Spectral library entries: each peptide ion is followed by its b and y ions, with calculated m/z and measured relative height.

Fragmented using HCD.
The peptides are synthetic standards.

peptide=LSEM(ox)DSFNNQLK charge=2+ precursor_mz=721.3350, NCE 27
147.1128 = 519 y1
201.1234 = 340 b2
260.1969 = 460 y2
330.1660 = 190 b3
388.2554 = 210 y3
477.2014 = 190 b4
483.2380 = 20 y8^2+
502.2984 = 420 y4
556.7557 = 470 y9^2+
592.2283 = 230 b5
616.3413 = 759 y5
621.2770 = 440 y10^2+
664.7930 = 519 y11^2+
679.2603 = 70 b6
763.4097 = 659 y6
826.3287 = 50 b7
850.4418 = 739 y7
940.3717 = 60 b8
965.4687 = 999 y8
1054.4146 = 30 b9
1112.5040 = 589 y9
1182.4731 = 80 b10
1241.5466 = 230 y10
1295.5573 = 50 b11
1328.5787 = 210 y11

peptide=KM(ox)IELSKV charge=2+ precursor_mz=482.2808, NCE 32
118.0863 = 357 y1
246.1812 = 928 y2
276.1376 = 357 b2
333.2133 = 571 y3
389.2217 = 285 b3
423.7413 = 143 b7^2+
446.2973 = 357 y4
518.2643 = 357 b4
575.3399 = 285 y5
631.3484 = 785 b5
688.4240 = 642 y6
718.3804 = 999 b6
835.4594 = 500 y7
846.4753 = 214 b7

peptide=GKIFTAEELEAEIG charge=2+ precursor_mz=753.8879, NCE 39
186.1237 = 500 b2
189.1234 = 879 y2
299.2078 = 210 b3
374.2054 = 90 b7^2+
438.7267 = 230 b8^2+
446.2762 = 330 b4
495.2687 = 80 b9^2+
547.3239 = 240 b5
618.3610 = 290 b6
747.4036 = 360 b7
876.4462 = 999 b8
960.4520 = 40 y9
989.5302 = 350 b9
1118.5729 = 150 b10
1189.6100 = 120 b11
1318.6525 = 40 b12

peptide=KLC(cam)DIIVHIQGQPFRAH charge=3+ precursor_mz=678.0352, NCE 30
156.0768 = 333 y1
227.1139 = 69 y2
242.1863 = 172 b2
314.1717 = 46 y5^2+
383.2150 = 46 y3
402.2169 = 57 b3
470.7410 = 69 y8^2+
490.2733 = 999 b8^2+
517.2439 = 115 b4
527.2831 = 230 y9^2+
530.2834 = 34 y4
546.8154 = 241 b9^2+
595.8125 = 344 y10^2+
610.8446 = 299 b10^2+
627.3362 = 723 y5
630.3279 = 103 b5
639.3553 = 103 b11^2+
645.3467 = 161 y11^2+
701.8887 = 138 y12^2+
703.3846 = 184 b12^2+
743.4120 = 126 b6
755.3947 = 80 y6
758.4308 = 149 y13^2+
812.4162 = 528 y7
815.9443 = 161 y14^2+
825.4453 = 46 b14^2+
842.4804 = 425 b7
895.9596 = 597 y15^2+
903.4958 = 23 b15^2+
939.0143 = 46 b16^2+
940.4748 = 574 y8
952.5016 = 356 y16^2+
979.5394 = 172 b8
1053.5588 = 241 y9
1092.6234 = 46 b9
1190.6178 = 103 y10
1289.6862 = 23 y11

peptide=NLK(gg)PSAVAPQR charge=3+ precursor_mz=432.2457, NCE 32
175.1190 = 380 y1
200.6188 = 320 y3^2+
228.1343 = 110 b2
236.1373 = 40 y4^2+
303.1775 = 130 y2
363.2007 = 170 b6^2+
400.2303 = 999 y3
470.2722 = 200 b3
471.2674 = 739 y4
534.3015 = 40 y9^2+
570.3358 = 310 y5
641.3729 = 100 y6
725.3940 = 220 b6
728.4050 = 130 y7
824.4625 = 60 b7
825.4577 = 150 y8

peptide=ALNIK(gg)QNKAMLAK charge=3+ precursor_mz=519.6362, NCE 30
147.1128 = 130 y1
185.1284 = 200 b2
218.1499 = 120 y2
299.1714 = 100 b3
331.2340 = 60 y3
388.2284 = 20 y7^2+
452.2577 = 20 y8^2+
462.2745 = 70 y4
533.3116 = 80 y5
573.3266 = 440 y9^2+
613.8373 = 10 b10^2+
629.8687 = 380 y10^2+
661.4066 = 20 y6
670.3794 = 20 b11^2+
686.8901 = 999 y11^2+
743.4321 = 120 y12^2+
775.4495 = 50 y7
903.5081 = 80 y8
1145.6460 = 50 y9
1226.6674 = 20 b10

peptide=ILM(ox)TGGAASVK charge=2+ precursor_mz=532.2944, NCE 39
147.1128 = 490 y1
227.1754 = 629 b2
246.1812 = 240 y2
333.2133 = 609 y3
374.2108 = 110 b3
404.2504 = 450 y4
419.2104 = 60 y9^2+
475.2875 = 160 y5
475.7524 = 20 y10^2+
532.3090 = 310 y6
589.3304 = 819 y7
690.3781 = 999 y8
837.4135 = 330 y9
950.4976 = 50 y10